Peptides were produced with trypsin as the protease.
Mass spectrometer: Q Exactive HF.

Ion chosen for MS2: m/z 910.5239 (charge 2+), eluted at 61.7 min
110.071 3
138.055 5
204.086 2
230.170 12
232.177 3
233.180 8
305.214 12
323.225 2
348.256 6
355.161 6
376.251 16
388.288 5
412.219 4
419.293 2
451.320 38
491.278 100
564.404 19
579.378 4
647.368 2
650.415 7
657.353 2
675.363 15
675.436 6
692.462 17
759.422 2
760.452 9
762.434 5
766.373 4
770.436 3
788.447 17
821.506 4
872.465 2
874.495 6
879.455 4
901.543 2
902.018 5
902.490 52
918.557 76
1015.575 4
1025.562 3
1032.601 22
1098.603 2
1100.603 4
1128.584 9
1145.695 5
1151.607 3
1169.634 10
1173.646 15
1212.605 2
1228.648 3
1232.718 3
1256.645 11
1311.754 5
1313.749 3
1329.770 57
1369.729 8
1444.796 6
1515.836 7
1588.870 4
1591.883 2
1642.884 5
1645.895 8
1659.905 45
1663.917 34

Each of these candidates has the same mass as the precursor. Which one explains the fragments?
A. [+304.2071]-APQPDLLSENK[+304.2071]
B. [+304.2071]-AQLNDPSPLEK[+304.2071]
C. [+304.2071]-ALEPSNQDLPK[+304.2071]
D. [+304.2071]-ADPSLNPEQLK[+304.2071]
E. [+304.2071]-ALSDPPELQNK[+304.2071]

(D)

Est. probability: 99%
Annotated peaks: 451.320 is y1, 564.404 is y2, 692.462 is y3, 821.506 is y4, 918.557 is y5, 1032.601 is y6, 1145.695 is y7, 1232.718 is y8, 1329.770 is y9, 1444.796 is y10, 376.251 is b1, 491.278 is b2, 675.363 is b4, 788.447 is b5, 902.490 is b6, 1128.584 is b8, 1256.645 is b9, 1369.729 is b10, 675.436 is y3-NH3, 1015.575 is y6-NH3, 1311.754 is y9-H2O, 657.353 is b4-H2O, 770.436 is b5-H2O, 348.256 is a1, 647.368 is a4, 760.452 is a5, 874.495 is a6, 1228.648 is a9, 902.018 is parent-NH3++, 355.161 is int PEQ, 412.219 is int PSLN, 305.214 is tag ion